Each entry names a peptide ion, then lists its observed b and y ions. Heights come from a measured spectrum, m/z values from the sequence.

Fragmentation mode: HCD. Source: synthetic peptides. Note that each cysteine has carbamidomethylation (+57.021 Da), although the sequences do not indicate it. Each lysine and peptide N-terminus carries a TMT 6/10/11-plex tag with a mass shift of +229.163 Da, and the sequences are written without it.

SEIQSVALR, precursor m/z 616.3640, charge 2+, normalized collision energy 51
* (873.488,20) "b6"
* (786.483,40) "y7"
* (774.419,200) "b5"
* (687.387,420) "b4"
* (673.399,20) "y6"
* (559.329,510) "b3"
* (545.341,50) "y5"
* (458.309,40) "y4"
* (446.245,1000) "b2"
* (359.240,60) "y3"
* (317.202,230) "b1"
* (288.203,60) "y2"
* (175.119,660) "y1"

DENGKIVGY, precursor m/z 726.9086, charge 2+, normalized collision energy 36
* (1108.620,150) "y8"
* (1002.562,40) "b5"
* (979.577,110) "y7"
* (865.534,130) "y6"
* (808.513,50) "y5"
* (636.372,330) "b8(2+)"
* (607.861,850) "b7(2+)"
* (588.283,170) "b3"
* (558.327,1000) "b6(2+)"
* (501.785,810) "b5(2+)"
* (474.240,200) "b2"
* (345.197,320) "b1"
* (239.103,20) "y2"
* (182.081,20) "y1"

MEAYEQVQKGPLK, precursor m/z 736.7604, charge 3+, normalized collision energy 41
* (1227.819,70) "y7"
* (1208.582,210) "b8"
* (1128.750,90) "y6"
* (1080.523,290) "b7"
* (1000.692,140) "y5"
* (981.455,700) "b6"
* (924.535,60) "y12(2+)"
* (860.014,60) "y11(2+)"
* (853.396,660) "b5"
* (824.495,50) "y10(2+)"
* (811.934,80) "b10(2+)"
* (783.424,100) "b9(2+)"
* (742.964,50) "y9(2+)"
* (724.354,540) "b4"
* (678.442,90) "y8(2+)"
* (643.434,1000) "y4"
* (614.413,80) "y7(2+)"
* (586.413,490) "y3"
* (564.879,120) "y6(2+)"
* (561.290,750) "b3"
* (500.850,120) "y5(2+)"
* (490.253,750) "b2"
* (489.360,110) "y2"
* (376.276,740) "y1"
* (361.211,440) "b1"

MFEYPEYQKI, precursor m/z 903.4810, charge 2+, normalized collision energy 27
* (1445.751,110) "y9"
* (1317.602,130) "b8"
* (1169.640,250) "y7"
* (1026.480,170) "b6"
* (1006.577,900) "y6"
* (837.934,710) "b9(2+)"
* (800.385,1000) "b4"
* (780.482,240) "y4"
* (637.322,540) "b3"
* (617.418,100) "y3"
* (508.279,140) "b2"
* (489.360,200) "y2"
* (361.211,260) "b1"

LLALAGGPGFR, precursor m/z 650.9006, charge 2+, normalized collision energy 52
* (958.547,30) "y10"
* (845.463,40) "y9"
* (825.540,50) "b7"
* (774.426,30) "y8"
* (768.518,50) "b6"
* (711.497,60) "b5"
* (661.342,50) "y7"
* (640.460,220) "b4"
* (590.305,50) "y6"
* (533.283,40) "y5"
* (527.375,560) "b3"
* (476.262,90) "y4"
* (456.338,520) "b2"
* (379.209,20) "y3"
* (343.254,1000) "b1"
* (331.174,190) "y7(2+)"
* (322.187,40) "y2"
* (175.119,590) "y1"

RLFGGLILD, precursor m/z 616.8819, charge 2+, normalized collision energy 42
* (986.635,160) "b7"
* (873.551,1000) "b6"
* (760.467,590) "b5"
* (703.445,50) "b4"
* (646.424,20) "b3"
* (550.363,40) "b8(2+)"
* (499.355,30) "b2"
* (493.821,380) "b7(2+)"
* (437.279,980) "b6(2+)"
* (386.271,150) "b1"
* (380.737,730) "b5(2+)"
* (352.226,50) "b4(2+)"
* (247.129,340) "y2"
* (134.045,40) "y1"